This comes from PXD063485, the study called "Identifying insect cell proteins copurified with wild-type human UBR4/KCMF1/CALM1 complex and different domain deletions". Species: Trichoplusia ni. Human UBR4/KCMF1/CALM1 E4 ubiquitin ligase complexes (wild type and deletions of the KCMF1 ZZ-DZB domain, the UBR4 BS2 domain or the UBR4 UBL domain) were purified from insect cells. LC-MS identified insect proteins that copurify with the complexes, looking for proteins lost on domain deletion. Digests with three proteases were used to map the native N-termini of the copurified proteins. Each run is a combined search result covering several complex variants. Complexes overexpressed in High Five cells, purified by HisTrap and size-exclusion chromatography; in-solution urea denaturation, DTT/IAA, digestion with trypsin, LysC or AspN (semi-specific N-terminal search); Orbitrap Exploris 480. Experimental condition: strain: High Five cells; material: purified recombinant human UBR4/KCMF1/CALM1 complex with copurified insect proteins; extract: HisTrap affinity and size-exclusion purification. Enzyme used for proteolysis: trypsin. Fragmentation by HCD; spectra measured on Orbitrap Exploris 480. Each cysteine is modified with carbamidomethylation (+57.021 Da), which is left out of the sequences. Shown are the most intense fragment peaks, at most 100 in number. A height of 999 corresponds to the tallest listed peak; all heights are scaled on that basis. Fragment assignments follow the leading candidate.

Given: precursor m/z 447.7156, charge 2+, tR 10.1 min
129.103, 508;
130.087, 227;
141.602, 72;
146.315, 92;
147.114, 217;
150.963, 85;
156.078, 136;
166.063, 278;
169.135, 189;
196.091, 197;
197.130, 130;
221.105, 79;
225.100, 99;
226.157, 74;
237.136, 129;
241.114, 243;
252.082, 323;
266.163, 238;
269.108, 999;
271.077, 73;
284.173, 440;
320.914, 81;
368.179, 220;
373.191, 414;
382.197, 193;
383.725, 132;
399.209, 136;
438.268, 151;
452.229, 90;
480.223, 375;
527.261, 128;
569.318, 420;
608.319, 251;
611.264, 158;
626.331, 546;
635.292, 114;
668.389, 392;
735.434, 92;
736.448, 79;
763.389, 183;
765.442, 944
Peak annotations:
147.11  y1
284.17  y2
527.26  y4
626.33  y5
763.39  y6
382.20  y6²⁺
269.11  b2
368.18  b3
611.26  b5
129.10  y1-H2O
130.09  y1-NH3
266.16  y2-H2O
608.32  y5-H2O
373.19  y6-H2O²⁺
241.11  a2
237.14  internal-HV
480.22  internal-HVQD
Proposed peptide: MHVQDHK (prob. 99%)
Calculated mass: 893.4178 Da
Error: -1.3 ppm
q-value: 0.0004
Protein: Rho GTPase-activating protein 190 isoform X1 (LOC113498072, A0A7E5VZJ4)
Residues: 284-290
Precursor neutral mass: 893.417 Da
Order taken from the database: Q4-D5